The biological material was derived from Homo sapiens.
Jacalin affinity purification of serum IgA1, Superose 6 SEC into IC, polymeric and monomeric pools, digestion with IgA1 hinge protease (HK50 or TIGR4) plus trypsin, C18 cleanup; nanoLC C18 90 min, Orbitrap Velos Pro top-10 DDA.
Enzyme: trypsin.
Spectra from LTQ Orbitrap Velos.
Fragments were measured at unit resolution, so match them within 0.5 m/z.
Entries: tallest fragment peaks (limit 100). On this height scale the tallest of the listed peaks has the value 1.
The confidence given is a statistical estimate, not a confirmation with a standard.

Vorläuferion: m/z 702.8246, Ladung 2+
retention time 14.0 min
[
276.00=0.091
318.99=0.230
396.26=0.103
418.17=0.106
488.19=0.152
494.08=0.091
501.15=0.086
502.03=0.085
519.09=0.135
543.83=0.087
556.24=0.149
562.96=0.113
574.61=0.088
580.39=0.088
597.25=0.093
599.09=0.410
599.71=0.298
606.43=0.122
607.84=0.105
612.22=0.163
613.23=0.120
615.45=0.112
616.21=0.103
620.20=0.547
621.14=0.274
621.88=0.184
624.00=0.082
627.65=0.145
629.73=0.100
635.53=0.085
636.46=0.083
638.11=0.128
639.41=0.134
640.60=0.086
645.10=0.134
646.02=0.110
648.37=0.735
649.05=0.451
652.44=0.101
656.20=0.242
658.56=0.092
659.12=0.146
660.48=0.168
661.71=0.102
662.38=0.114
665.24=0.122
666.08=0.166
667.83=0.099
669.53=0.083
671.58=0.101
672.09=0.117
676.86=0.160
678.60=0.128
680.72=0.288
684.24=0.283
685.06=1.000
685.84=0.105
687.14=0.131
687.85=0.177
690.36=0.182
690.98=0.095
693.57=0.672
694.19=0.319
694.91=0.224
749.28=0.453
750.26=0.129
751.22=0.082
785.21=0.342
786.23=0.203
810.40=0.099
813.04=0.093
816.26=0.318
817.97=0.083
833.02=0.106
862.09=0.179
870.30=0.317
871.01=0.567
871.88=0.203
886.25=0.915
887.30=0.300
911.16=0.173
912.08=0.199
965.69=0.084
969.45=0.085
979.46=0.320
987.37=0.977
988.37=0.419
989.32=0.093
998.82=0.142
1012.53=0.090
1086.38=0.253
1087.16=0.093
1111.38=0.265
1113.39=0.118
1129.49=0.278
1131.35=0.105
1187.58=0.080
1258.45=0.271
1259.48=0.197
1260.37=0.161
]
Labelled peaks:
y_2 +EK 276.00
y_6 620.20
y_7 +E 749.28
y_8 +H 886.25
y_9 +T 987.37
y_10 +V 1086.38
y_10^2+ 543.83
y_11^2+ +Q 607.84
b_3 +SCQ 318.99
b_4 +V 418.17
b_5 +T 519.09
b_6 +H 656.20
b_7 +E 785.21
b_11 1129.49
b_12 +E 1258.45
b_5-18 501.15
b_11-18 1111.38
parent-18^2+ 693.57
y_6 isotope 621.14
y_7 isotope 750.26
b_7 isotope 786.23
y_8 isotope 887.30
y_9 isotope 988.37
b_12 isotope 1259.48
Possible peptides:
1. SCQVTHEGSTVEK [99%]
Mods: none; Calculated monoisotopic mass: 1403.6351 Da; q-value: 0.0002; Measured neutral mass: 1403.635 Da; Residues whose order the peaks leave open: S1-C2, G8-V11